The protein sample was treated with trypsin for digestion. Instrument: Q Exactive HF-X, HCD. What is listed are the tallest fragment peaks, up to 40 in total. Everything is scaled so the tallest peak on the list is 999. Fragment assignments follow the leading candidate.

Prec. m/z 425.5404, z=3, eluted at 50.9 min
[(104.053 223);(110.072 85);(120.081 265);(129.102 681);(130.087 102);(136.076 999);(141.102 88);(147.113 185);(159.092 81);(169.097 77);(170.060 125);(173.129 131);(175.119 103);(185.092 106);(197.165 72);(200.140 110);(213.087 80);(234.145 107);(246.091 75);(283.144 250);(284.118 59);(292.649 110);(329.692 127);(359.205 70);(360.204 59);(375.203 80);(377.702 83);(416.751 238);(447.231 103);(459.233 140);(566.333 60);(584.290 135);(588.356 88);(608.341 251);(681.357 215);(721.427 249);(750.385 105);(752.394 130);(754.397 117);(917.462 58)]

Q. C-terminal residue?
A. K = lysine.

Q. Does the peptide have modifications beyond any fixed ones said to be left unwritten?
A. Yes, as follows: deamidation on N6.

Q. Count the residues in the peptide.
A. 11 amino acid residues.

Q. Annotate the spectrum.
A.
* 120.08 = imm. F
* 129.10 = y(1)-H2O
* 130.09 = y(1)-NH3
* 136.08 = imm. Y
* 147.11 = y(1)
* 234.15 = y(2)
* 283.14 = a(2)
* 566.33 = y(5)
* 681.36 = y(6)
* 752.39 = y(7)

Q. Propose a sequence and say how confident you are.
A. YFDPAN(deam)GKFSK
Confidence in the match: confident, 98%

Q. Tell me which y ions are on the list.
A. y1, y2, y5, y6 and y7.

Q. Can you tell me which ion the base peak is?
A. m/z 136.076 is labelled imm. Y, which refers to the immonium ion of tyrosine.

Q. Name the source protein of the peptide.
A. Elongation factor 2 (Eef2, P58252), residues 265 to 275.